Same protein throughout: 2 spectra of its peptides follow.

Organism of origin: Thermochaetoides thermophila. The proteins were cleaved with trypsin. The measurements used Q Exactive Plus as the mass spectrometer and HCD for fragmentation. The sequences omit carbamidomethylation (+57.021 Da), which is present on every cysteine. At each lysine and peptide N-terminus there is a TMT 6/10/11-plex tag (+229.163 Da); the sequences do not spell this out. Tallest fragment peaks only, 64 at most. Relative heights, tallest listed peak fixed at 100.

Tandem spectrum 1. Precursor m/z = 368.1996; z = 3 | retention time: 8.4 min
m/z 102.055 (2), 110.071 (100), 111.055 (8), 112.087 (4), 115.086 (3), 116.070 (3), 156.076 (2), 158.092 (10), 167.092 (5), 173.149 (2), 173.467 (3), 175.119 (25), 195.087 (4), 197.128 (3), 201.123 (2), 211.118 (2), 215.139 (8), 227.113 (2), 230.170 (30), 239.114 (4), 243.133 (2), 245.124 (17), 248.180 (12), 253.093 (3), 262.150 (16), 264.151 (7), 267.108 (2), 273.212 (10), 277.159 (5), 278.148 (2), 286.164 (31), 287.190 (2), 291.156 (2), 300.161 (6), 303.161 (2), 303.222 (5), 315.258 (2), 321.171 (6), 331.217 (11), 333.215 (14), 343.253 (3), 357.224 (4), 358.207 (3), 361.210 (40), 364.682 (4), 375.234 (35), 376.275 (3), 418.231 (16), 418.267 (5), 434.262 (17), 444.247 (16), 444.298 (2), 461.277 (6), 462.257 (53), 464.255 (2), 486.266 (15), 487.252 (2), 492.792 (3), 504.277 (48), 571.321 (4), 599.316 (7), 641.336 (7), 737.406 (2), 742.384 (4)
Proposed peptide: MTHELSR
Conf.: very strong, 99%
Assignments: imm. E = 102.06 | imm. H = 110.07 | imm. R-NH3 = 112.09 | y1-NH3 = 158.09 | y1 = 175.12 | internal LS = 201.12 | internal TH-CO = 211.12 | internal EL-CO = 215.14 | intact tag = 230.17 | internal TH = 239.11 | internal EL = 243.13 | y2-NH3 = 245.12 | y2 = 262.15 | internal HE = 267.11 | b3-H2O++ = 291.16 | b3++ = 300.16 | y5++ = 321.17 | a1 = 333.22 | y3-H2O = 357.22 | y3-NH3 = 358.21 | b1 = 361.21 | b4++ = 364.68 | y3 = 375.23 | a2 = 434.26 | b2-H2O = 444.25 | b2 = 462.26 | y4-H2O = 486.27 | y4-NH3 = 487.25 | y4 = 504.28 | a3 = 571.32 | b3 = 599.32 | y5 = 641.34 | y6 = 742.38

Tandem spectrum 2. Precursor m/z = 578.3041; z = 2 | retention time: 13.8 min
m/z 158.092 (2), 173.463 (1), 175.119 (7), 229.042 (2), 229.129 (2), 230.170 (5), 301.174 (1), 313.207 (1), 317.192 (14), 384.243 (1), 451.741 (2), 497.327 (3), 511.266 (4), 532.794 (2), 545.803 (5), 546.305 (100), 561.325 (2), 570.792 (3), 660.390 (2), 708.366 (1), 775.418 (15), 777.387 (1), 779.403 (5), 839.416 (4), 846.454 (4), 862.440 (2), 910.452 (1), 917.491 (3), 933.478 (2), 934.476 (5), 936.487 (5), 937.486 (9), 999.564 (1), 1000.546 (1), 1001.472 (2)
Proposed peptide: M[Oxidation]ALYDAAR
Conf.: very strong, 99%
Assignments: y1-NH3 = 158.09 | y1 = 175.12 | y2-NH3 = 229.13 | intact tag = 230.17 | y3 = 317.19 | b2-CH4SO = 384.24 | b3-CH4SO = 497.33 | prec-CH4SO++ = 546.31 | b3 = 561.33 | b4-CH4SO = 660.39 | y6 = 708.37 | b5-CH4SO = 775.42 | y7 = 779.40 | b5 = 839.42 | b6-CH4SO = 846.45 | b6 = 910.45 | b7-CH4SO = 917.49

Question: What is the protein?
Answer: arginine--tRNA ligase (CTHT_0039930, G0S8Q1, Chaetomium thermophilum).

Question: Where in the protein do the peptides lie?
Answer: MTHELSR (589-595), MALYDAAR (614-621).

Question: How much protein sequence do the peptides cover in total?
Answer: That is 15 of 639 residues, so 2%.